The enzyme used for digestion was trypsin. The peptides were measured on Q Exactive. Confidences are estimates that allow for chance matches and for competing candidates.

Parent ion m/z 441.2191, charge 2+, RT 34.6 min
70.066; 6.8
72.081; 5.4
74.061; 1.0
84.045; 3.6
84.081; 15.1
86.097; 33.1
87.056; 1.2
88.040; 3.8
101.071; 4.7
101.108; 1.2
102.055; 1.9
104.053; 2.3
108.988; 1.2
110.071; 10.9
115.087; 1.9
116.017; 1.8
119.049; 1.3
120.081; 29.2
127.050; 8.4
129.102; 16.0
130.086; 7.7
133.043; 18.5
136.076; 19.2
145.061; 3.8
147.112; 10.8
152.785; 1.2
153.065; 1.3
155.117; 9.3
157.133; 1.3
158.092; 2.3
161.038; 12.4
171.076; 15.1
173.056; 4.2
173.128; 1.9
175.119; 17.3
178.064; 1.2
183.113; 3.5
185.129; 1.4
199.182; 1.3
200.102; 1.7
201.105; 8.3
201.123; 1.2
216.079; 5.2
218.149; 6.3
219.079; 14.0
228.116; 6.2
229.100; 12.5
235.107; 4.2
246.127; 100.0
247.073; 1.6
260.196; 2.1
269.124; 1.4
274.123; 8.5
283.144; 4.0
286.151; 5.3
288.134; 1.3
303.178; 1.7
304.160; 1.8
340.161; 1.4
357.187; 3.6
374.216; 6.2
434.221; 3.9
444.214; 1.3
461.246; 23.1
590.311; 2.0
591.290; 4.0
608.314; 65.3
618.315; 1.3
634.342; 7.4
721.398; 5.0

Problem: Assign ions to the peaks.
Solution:
imm Q-NH3	84.045
imm L/I	86.097
imm Q	101.071
imm F	120.081
a1+	133.043
y1-NH3+	158.092
y1+	175.119
AQ internal	200.102
FS internal	235.107
a2+	246.127
b2+	274.123
y2-NH3+	286.151
y2+	303.178
y3-NH3+	357.187
y3+	374.216
y4-NH3+	444.214
y4+	461.246
y5-H2O+	590.311
y5-NH3+	591.290
y5+	608.314
y6+	721.398

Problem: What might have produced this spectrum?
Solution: C[+57.0215]IFSAQR (confidence 99%)

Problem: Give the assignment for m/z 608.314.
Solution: m/z 608.314 is labelled y5+, which refers to the last 5 residues (FSAQR), charge 1+.

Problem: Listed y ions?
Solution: y1, y2, y3, y4, y5 and y6.

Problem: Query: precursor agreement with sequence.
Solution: The expected m/z is 441.2185, making the error +1.3 ppm.

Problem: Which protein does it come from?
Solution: Glycogen [starch] synthase (DPMN_010027, A0A9D4N0R5), residues 391 to 397.